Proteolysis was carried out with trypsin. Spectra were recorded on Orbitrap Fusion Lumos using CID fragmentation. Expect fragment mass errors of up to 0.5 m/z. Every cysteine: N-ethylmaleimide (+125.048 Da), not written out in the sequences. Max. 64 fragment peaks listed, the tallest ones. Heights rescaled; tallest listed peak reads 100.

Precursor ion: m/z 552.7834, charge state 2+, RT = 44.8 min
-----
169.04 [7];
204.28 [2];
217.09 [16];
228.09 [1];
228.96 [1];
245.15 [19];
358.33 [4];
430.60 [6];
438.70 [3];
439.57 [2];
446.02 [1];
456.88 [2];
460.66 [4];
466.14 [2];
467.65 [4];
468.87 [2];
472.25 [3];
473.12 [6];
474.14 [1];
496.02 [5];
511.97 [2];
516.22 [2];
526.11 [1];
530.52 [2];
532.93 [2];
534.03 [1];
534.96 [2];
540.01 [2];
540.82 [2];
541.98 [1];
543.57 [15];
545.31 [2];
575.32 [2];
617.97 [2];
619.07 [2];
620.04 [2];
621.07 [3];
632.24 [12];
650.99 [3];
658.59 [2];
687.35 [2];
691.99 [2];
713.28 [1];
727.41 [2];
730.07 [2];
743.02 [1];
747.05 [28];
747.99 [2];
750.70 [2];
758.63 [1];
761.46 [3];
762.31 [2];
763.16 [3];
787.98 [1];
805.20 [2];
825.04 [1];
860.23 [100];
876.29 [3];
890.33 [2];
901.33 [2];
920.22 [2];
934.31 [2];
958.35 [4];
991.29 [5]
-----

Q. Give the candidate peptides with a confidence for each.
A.
1) IMIDGEELGK: 99%

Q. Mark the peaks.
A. a2 217.09, b2 245.15, y8^2+ 430.60, b4 473.12, b4 13C 474.14, prec-H2O^2+ 543.57, y5 575.32, y6 632.24, y7 747.05, y7 13C 747.99, y8 860.23, b8 901.33, b9 958.35, y9 991.29

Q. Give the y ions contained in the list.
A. y5, y6, y7, y8 and y9.